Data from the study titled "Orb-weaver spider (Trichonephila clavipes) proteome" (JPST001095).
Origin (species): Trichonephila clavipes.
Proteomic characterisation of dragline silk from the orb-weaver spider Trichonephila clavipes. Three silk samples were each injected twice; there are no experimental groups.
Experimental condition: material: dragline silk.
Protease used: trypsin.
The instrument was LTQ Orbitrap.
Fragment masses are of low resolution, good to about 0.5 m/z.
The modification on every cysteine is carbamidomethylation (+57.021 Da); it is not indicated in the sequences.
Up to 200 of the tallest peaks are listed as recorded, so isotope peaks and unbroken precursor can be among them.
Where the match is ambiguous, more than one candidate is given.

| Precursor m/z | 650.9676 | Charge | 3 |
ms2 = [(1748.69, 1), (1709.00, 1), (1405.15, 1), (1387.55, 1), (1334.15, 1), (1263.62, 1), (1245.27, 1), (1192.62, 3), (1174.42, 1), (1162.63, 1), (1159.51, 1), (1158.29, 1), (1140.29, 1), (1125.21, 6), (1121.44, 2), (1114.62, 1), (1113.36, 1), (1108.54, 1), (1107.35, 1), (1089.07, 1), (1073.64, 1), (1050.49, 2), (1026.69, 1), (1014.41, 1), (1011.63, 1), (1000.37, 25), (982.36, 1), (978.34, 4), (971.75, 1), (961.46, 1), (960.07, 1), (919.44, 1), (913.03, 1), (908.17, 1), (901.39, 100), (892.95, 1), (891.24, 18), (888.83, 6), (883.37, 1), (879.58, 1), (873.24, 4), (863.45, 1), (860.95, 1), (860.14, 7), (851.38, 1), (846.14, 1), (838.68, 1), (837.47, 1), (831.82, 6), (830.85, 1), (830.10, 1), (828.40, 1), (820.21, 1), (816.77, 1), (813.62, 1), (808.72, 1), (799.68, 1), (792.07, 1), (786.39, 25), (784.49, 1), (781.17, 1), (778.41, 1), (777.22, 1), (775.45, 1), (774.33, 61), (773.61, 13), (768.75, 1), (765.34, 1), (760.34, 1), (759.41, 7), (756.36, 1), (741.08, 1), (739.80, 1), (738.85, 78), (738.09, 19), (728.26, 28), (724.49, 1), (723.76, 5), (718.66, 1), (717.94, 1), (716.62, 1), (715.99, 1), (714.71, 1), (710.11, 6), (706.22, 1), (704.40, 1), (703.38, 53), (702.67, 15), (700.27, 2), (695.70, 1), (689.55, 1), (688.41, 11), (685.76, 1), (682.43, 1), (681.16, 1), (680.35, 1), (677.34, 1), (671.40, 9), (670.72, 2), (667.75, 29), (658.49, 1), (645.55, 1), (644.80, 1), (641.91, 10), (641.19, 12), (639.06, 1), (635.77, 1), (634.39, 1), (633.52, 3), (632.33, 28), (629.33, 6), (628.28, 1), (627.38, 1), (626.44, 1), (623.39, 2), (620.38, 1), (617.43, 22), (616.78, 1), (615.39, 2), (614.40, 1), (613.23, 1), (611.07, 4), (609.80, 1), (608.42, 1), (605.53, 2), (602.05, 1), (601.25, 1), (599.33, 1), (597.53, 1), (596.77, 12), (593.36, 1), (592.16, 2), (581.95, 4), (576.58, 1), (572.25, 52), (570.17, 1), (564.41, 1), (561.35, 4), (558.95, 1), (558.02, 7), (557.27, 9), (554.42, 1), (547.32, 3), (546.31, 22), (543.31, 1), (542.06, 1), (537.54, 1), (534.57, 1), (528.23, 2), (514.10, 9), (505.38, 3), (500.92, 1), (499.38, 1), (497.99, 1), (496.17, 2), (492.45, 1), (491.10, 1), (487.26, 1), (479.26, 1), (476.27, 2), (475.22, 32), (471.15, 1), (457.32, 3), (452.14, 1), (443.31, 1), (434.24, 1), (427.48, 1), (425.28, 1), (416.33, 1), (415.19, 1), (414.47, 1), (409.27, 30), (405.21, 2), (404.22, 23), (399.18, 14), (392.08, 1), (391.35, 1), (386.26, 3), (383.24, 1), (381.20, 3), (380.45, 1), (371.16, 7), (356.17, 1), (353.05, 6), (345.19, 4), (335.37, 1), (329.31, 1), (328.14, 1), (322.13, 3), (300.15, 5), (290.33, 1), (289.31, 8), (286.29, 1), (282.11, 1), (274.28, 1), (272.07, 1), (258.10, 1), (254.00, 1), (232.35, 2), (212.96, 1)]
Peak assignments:
y3 +GGR: 289.31
y4 +D: 404.22
y5 +A: 475.22
y6 +A: 546.31
y7 +A: 617.43
y8 +A: 688.41
y9 +A: 759.41
y11 +AA: 901.39
y18++: 723.76
b6: 505.38
b13: 1050.49
b14++ +A: 561.35
b15 +A: 1192.62
b15++: 596.77
b16++ +A: 632.33
b17++ +A: 667.75
b18++ +A: 703.38
b19++ +A: 738.85
b20++ +A: 774.33
b21++ +D: 831.82
b23++ +GG: 888.83
y4-H2O: 386.26
y5-H2O: 457.32
y6-H2O: 528.23
y8-NH3: 671.40
y4 M+1: 405.21
y5 M+1: 476.27
y6 M+1: 547.32
y8 M+1: 689.55
y9 M+1: 760.34
Likeliest peptide: GGYGGLGGSSDAAAAAAAAADGGR 99%
Mods: none | Molecular formula: C78H123N27O32 | Monoisotopic mass: 1949.8827 Da | Mass error: -0.9 ppm | Share of listed intensity explained: 54% | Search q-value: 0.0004 | Source protein: Major ampullate spidroin 3B variant 1 (MaSp3B1, A0A8X6WL15) | Measured neutral mass: 1949.881 Da | Order taken from the database: G1-L6, G7-A13